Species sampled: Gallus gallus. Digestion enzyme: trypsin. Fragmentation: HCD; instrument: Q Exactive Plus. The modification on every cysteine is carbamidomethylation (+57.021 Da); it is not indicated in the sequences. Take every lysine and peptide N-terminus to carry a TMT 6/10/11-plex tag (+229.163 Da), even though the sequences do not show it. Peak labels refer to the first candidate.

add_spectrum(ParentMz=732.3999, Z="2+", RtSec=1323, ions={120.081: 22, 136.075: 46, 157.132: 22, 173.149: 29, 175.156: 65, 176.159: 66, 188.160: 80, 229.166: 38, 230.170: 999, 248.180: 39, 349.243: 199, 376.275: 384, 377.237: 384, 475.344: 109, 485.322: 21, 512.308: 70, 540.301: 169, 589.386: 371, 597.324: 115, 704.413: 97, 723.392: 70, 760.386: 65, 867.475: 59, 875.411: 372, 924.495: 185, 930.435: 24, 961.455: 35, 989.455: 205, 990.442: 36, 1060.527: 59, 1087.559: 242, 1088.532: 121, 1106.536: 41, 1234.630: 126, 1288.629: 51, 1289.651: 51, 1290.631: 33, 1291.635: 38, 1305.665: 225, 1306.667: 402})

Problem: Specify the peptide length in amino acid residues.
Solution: Number of residues: 8.

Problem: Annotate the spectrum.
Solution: 376.275 -> y1; 475.344 -> y2; 589.386 -> y3; 704.413 -> y4; 867.475 -> y5; 924.495 -> y6; 1087.559 -> y7; 377.237 -> b1; 540.301 -> b2; 597.324 -> b3; 760.386 -> b4; 875.411 -> b5; 989.455 -> b6; 1088.532 -> b7; 349.243 -> a1; 512.308 -> a2; 961.455 -> a6; 1060.527 -> a7; 723.392 -> prec-18^2+; 120.081 -> F immonium; 136.075 -> Y immonium; 230.170 -> tag ion

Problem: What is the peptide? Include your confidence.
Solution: {"FYGYDNVK": "very strong, 99%"}

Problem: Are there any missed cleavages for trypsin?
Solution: No missed cleavages.